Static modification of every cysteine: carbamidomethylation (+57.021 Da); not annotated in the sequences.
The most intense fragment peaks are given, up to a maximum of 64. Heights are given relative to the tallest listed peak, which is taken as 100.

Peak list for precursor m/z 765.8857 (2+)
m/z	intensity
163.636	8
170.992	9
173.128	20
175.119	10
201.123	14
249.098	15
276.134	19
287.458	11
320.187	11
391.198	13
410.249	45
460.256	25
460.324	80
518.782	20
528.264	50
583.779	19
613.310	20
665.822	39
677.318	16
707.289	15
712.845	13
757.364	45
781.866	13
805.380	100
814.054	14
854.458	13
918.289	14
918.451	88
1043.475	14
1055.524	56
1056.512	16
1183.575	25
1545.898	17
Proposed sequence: SIFQHIQSAQSQ(deam)R
ID confidence: moderate
Close rivals: SIFQHIQSAQ(deam)SQR [very weak]
Same sequence; the site is what is uncertain.
Organism: Homo sapiens | Measured neutral mass: 1529.757 Da
Fragment ions (top candidate): 805.380 = y7, 918.451 = y8, 1055.524 = y9, 528.264 = y9(2+), 757.364 = prec-NH3(2+), 665.822 = y11(2+), 1183.575 = y10, 613.310 = b5, 173.128 = a2, 583.779 = y10-NH3(2+), 276.134 = internal-FQ, 677.318 = y6, 201.123 = b2, 854.458 = b7, 391.198 = y3, 175.119 = y1

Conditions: Derived from Homo sapiens. The sample: strain: U2OS; material: whole cell lysate; method: SILAC (light vs heavy arginine), Q Exactive Top10 DDA. The protease here was trypsin. Fragmentation = HCD.